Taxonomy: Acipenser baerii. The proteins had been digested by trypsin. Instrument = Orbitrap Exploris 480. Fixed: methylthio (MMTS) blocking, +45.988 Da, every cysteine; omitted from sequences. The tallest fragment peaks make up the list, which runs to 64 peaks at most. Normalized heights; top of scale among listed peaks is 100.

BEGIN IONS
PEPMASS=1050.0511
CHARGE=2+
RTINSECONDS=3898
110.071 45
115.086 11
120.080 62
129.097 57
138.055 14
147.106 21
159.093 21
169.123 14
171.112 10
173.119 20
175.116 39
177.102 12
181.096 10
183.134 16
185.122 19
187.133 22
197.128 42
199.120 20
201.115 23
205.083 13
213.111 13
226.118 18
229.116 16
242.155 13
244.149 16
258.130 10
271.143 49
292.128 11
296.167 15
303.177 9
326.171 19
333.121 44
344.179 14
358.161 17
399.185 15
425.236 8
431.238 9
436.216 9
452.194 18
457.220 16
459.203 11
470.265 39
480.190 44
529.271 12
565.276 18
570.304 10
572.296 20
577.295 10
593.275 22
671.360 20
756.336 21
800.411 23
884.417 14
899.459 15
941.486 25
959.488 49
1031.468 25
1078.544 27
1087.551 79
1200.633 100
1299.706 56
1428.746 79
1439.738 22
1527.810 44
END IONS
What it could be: {"LTEVEVEVIQNTEALQGAR": "99%"}
Modifications: none; Precursor error: -1.4 ppm; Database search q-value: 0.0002; Residues the ladder does not order: L1-E3, V4-E5, N11-L15, G17-A18
What each peak is:
y(1) 175.116
y(3) 303.177
y(4) 431.238
y(9) 959.488
y(10) 1087.551
y(11) 1200.633
y(12) 1299.706
y(13) 1428.746
y(14) 1527.810
b(3) 344.179
b(5) 572.296
b(6) 671.360
b(7) 800.411
b(8) 899.459
y(9)-H2O 941.486
b(2)-H2O 197.128
b(3)-H2O 326.171
b(4)-H2O 425.236
int EV 229.116
int EVE 358.161